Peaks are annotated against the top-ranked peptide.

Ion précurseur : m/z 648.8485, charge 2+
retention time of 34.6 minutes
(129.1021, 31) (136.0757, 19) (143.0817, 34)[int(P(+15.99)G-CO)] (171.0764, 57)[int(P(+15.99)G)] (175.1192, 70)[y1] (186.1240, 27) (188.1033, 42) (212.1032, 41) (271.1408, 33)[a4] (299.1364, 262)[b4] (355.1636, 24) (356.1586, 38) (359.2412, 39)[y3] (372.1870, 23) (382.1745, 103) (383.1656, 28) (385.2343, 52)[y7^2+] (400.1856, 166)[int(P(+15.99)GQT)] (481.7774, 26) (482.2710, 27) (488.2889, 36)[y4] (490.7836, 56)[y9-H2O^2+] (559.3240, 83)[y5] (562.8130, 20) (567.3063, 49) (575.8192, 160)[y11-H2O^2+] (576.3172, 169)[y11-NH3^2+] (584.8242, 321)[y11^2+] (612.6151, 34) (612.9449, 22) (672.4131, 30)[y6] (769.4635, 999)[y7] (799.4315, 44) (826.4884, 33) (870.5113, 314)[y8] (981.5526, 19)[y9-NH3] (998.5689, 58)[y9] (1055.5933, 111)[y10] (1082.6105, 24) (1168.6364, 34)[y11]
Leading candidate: GAP(+15.99)GQTPIAEAIR (confidence 0.90)
Formula: C55H93N17O19 | Monoisotopic mass: 1295.6834 Da

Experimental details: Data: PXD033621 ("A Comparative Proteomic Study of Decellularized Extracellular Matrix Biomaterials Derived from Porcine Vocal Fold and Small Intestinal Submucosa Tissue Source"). Source species: Sus scrofa. The sample: material: vocal fold; treatment: decellularized. The peptides come from proteins digested with trypsin. Spectrometer: Orbitrap Fusion.